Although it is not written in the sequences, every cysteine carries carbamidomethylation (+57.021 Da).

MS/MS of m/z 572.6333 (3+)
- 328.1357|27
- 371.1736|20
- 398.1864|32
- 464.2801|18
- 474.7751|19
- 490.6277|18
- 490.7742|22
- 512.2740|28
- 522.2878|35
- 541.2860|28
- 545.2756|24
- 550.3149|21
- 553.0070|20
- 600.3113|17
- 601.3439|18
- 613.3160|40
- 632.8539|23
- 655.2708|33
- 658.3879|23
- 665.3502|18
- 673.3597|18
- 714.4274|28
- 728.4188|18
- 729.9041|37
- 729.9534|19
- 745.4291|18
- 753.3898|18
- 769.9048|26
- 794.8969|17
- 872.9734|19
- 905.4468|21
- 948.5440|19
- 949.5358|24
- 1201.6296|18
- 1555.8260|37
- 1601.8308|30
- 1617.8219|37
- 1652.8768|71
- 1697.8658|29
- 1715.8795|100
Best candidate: PCLHM[Oxidation]LPHLHFGLK
Chance of being right: 99%
Formula: C79H122N22O17S2
Error: -1.1 ppm
Intensity explained: 37%
Bonds covered: 7 of 13
Protein: Lysine--tRNA ligase (Kars1, Q99MN1)
Location: 206-219
Measured neutral mass: 1714.878 Da
Specificity: one end was not made by the enzyme
Order taken from the database: P1-C2, H4-M5, P7-H8, F11-K14
Assignments: b5²⁺ = 328.1357 | b3 = 371.1736 | int LHM[Oxidation] = 398.1864 | y4 = 464.2801 | y8²⁺ = 474.7751 | y5 = 601.3439 | b5 = 655.2708 | y11²⁺ = 673.3597 | y6 = 714.4274 | y12²⁺ = 729.9041 | y8 = 948.5440 | y13-NH3 = 1601.8308 | prec = 1715.8795

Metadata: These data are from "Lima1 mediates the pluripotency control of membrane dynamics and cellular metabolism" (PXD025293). Sample origin: Mus musculus. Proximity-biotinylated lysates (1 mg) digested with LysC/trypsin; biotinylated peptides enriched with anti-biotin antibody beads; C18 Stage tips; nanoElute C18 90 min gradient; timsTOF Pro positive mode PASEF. Experimental condition: treatment: proximity-dependent biotinylation of Lima1 interactors; extract: anti-biotin antibody enrichment of biotinylated peptides. Proteins were subjected to digestion with trypsin. The instrument was timsTOF Pro. Charge deconvolution was applied to those fragments whose charge was readable.